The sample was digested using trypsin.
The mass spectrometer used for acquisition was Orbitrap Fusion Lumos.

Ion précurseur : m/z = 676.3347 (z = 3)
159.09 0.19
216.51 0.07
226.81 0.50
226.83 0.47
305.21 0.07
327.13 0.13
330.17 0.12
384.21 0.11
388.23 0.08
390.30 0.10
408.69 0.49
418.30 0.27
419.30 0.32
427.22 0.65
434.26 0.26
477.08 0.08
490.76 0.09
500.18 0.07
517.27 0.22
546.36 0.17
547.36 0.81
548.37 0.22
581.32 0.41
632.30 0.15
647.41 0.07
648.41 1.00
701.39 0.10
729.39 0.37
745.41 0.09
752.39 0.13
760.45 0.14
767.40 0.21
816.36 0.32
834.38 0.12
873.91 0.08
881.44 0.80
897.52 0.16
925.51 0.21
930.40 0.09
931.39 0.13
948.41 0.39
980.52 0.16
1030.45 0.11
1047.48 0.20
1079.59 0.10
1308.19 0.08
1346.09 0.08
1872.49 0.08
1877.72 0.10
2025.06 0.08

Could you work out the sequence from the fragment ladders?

Converting the precursor at m/z 676.3347 (3+) to neutral mass gives 2025.982 Da.

y fragments, read from the C-terminus, starting with one water and one proton (19.018):
y? 388.23: +369.21 = a gap, left open
y? 517.27: +129.04 = E
y? 632.30: +115.03 = D
y? 834.38: +202.08 = a gap consistent with A + M, or C + V, or T + T
y? 948.41: +114.03 = N
y? 1047.48: +99.07 = V
From the last y ion to the whole peptide (MH+): 979.51 = a gap, left open

b series read N-terminus first; origin at a proton (1.007):
b1 434.26: +433.25 = E with the terminal +304.21
b2 581.32: +147.06 = F
b3 767.40: +186.08 = W
b4 881.44: +114.04 = N
b5 980.52: +99.08 = V
b6 1079.59: +99.07 = V

What the steps support is [+304.2071]-EFWNVVN<202.08>DE<369.21>; they leave the rest open.

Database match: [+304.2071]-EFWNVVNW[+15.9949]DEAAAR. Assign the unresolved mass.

202.08 Da is W[+15.9949], whose residues add up to 202.074.
369.21 Da is AAAR, whose residues add up to 369.212.
Calculated mass 2025.987 Da; observed 2025.982 Da.

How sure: 90%
Peak annotations: 881.44 (b(4)), 408.69 (y(7)-H2O(2+)), 581.32 (b(2)), 948.41 (y(8)), 816.36 (y(7)-H2O), 434.26 (b(1)), 517.27 (y(5)), 767.40 (b(3)), 1047.48 (y(9)), 159.09 (W immonium), 980.52 (b(5)), 632.30 (y(6)), 931.39 (y(8)-NH3), 834.38 (y(7)), 1030.45 (y(9)-NH3), 1079.59 (b(6)), 930.40 (y(8)-H2O), 388.23 (y(4)), 305.21 (tag ion)